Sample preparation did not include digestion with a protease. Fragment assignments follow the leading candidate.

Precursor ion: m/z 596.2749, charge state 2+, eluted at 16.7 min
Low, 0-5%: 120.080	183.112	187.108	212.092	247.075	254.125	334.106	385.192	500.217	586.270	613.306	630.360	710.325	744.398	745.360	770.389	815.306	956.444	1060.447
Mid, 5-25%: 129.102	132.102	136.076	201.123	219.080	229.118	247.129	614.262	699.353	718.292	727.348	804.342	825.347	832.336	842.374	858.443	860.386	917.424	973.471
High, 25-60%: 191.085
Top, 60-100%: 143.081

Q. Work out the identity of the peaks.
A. 132.102 y1+ | 191.085 a2+ | 219.080 b2+ | 229.118 y2-H2O+ | 247.129 y2+ | 334.106 b3+ | 385.192 int(NNR) | 500.217 int(DNNR) | 630.360 y5+ | 718.292 b6+ | 744.398 y6+ | 804.342 a7+ | 815.306 b7-NH3+ | 832.336 b7+ | 858.443 y7+ | 956.444 y8-NH3+ | 973.471 y8+ | 1060.447 b9+

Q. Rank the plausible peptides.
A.
* SMDNNRNLDL (0.99)

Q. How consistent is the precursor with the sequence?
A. Against the calculated m/z of 596.2748, the error is +0.2 ppm.

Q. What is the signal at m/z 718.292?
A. The ion b6+ accounts for m/z 718.292: the first 6 residues (SMDNNR), charge 1+.

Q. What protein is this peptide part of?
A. Keratin, type II cytoskeletal 5 (KRT5, P13647, Homo sapiens), residues 326 to 335 (not unique: other genes encoding it, 2).